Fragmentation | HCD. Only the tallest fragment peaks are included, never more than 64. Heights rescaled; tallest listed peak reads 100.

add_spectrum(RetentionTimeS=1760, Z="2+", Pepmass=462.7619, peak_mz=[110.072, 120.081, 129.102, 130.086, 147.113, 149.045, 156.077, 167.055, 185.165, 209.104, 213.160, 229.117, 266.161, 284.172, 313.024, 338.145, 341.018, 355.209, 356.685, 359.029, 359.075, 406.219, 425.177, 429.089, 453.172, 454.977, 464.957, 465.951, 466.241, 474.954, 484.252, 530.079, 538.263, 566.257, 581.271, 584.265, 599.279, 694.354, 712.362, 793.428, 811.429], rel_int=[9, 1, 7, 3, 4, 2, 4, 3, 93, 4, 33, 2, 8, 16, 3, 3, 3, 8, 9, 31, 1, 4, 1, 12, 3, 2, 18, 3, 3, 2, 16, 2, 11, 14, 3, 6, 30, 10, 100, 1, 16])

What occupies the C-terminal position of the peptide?
K = lysine.

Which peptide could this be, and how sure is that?
LVIDEAHK, probability 99%

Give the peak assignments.
Imm-H = 110.072, y1-H2O = 129.102, y1-NH3 = 130.086, y1 = 147.113, a2 = 185.165, AH internal = 209.104, b2 = 213.160, ID internal = 229.117, y2-H2O = 266.161, y2 = 284.172, EAH internal = 338.145, y3 = 355.209, y6^2+ = 356.685, y7^2+ = 406.219, DEAH internal = 453.172, y4-H2O = 466.241, y4 = 484.252, y5-H2O = 581.271, y5 = 599.279, y6-H2O = 694.354, y6 = 712.362, y7-H2O = 793.428, y7 = 811.429

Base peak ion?
The peak at m/z 712.362 comes from y6, that is, the last 6 residues (IDEAHK), charge 1+.

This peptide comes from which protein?
Fanconi anemia group M protein (FANCM, Q8IYD8), residues 211 to 218.

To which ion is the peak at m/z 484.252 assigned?
m/z 484.252 is y4: the last 4 residues (EAHK), charge 1+.